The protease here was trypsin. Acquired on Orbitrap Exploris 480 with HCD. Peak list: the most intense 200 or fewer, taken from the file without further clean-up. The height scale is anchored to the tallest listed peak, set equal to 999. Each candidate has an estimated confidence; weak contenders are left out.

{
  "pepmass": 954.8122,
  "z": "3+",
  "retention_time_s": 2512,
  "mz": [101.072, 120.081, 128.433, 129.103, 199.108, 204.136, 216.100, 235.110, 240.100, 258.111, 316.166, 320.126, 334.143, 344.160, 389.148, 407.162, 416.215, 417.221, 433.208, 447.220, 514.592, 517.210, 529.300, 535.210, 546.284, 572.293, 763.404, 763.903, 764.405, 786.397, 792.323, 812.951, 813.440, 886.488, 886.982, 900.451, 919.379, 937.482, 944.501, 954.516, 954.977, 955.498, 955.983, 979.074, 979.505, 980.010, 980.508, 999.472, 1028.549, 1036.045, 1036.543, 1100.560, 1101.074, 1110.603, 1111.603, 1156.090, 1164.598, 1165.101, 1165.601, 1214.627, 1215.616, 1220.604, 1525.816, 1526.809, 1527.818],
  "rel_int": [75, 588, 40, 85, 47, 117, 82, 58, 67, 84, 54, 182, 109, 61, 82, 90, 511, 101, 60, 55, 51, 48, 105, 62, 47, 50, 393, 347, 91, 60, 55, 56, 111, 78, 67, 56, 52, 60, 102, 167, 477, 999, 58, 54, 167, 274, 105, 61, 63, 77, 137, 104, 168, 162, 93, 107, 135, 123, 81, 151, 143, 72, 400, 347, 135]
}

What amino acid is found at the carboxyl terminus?
Lysine (K)

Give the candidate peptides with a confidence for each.
DGFSQQEIADFVPTIWKDQQLPDGK
ID confidence: 99%
Close rivals: none found

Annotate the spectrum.
101.07 = imm Q | 120.08 = imm F | 129.10 = y1-H2O | 199.11 = internal PT | 204.14 = y2 | 216.10 = internal SQ | 235.11 = internal FS | 240.10 = internal QE-H2O | 258.11 = internal QE | 320.13 = b3 | 334.14 = internal ADF | 344.16 = internal SQQ | 389.15 = b4-H2O | 407.16 = b4 | 416.22 = y4 | 417.22 = y4 isotope | 433.21 = internal ADFV | 517.21 = b5-H2O | 529.30 = y5 | 535.21 = b5 | 763.40 = y13++ | 763.90 = y13++ isotope | 764.41 = y13++ 2nd isotope | 792.32 = b7 | 812.95 = y14++ | 886.49 = y15++ | 886.98 = y15++ isotope | 900.45 = y8 | 979.51 = y17++ | 980.01 = y17++ isotope | 980.51 = y17++ 2nd isotope | 1028.55 = y9 | 1036.05 = y18++ | 1036.54 = y18++ isotope | 1100.56 = y19++ | 1156.09 = y20-NH3++ | 1164.60 = y20++ | 1165.10 = y20++ isotope | 1165.60 = y20++ 2nd isotope | 1214.63 = y10 | 1525.82 = y13 | 1526.81 = y13 isotope | 1527.82 = y13 2nd isotope